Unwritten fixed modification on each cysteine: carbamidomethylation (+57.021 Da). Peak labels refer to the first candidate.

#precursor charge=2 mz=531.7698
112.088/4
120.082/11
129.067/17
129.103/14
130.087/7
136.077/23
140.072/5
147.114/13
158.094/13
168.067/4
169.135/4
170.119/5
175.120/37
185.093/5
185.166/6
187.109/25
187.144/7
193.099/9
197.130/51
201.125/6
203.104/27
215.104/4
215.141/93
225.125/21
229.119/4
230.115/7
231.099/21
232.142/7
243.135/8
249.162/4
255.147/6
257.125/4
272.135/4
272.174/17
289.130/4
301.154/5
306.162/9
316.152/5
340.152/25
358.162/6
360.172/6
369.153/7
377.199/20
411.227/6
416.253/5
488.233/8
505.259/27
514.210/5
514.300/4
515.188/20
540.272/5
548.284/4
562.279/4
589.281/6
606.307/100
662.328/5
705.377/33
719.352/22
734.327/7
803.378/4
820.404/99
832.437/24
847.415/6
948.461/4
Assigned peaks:
- 175.120: y(1)
- 306.162: y(2)
- 377.199: y(3)
- 505.259: y(4)
- 606.307: y(5)
- 705.377: y(6)
- 820.404: y(7)
- 243.135: b(2)
- 358.162: b(3)
- 158.094: y(1)-NH3
- 360.172: y(3)-NH3
- 488.233: y(4)-NH3
- 589.281: y(5)-NH3
- 803.378: y(7)-NH3
- 225.125: b(2)-H2O
- 340.152: b(3)-H2O
- 540.272: b(5)-H2O
- 215.141: a(2)
- 187.109: internal DV-CO
- 201.125: internal VT
- 215.104: internal DV
- 229.119: internal ID
- 230.115: internal TQ
- 301.154: internal TQA
- 316.152: internal DVT
- 112.088: imm R-NH3
Proposed peptide: EIDVTQAMR, probability 99%
Molecular formula: C43H75N13O16S
Precursor error: +7.1 ppm
Cleavages seen: 7 of 8
Source protein: Angiotensin-converting enzyme (BmAcer, Q9NDS8)
Residues: 293-301

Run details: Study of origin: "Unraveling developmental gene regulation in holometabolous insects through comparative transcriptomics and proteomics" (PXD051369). The sample analysed here came from Bombyx mori. Digestion of the proteins employed trypsin. How were the spectra acquired? On Orbitrap Exploris 480, using HCD.